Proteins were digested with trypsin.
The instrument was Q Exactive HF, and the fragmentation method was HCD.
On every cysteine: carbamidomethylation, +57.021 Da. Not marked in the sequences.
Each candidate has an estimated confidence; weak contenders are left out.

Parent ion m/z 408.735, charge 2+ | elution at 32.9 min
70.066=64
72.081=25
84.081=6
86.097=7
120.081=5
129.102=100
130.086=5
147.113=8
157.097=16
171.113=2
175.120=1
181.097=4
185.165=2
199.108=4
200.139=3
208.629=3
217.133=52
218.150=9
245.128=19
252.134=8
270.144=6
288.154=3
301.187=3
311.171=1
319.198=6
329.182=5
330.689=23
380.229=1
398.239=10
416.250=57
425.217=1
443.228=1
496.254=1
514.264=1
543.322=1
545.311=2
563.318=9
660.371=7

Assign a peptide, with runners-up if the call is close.
* GVPFPTAK (0.99)

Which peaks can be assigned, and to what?
mz,ion
70.066,imm(P)
72.081,imm(V)
84.081,imm(K-NH3)
120.081,imm(F)
129.102,a2
130.086,y1-NH3
147.113,y1
157.097,b2
171.113,int(PT-CO)
181.097,int(PT-H2O)
199.108,int(PT)
200.139,y2-H2O
208.629,y4(2+)
217.133,int(PF-CO)
218.150,y2
245.128,int(PF)
252.134,int(PTA-H2O)
270.144,int(PTA)
301.187,y3-H2O
319.198,y3
330.689,y6(2+)
398.239,y4-H2O
416.250,y4
443.228,int(PFPT)
514.264,int(PFPTA)
545.311,y5-H2O
563.318,y5
660.371,y6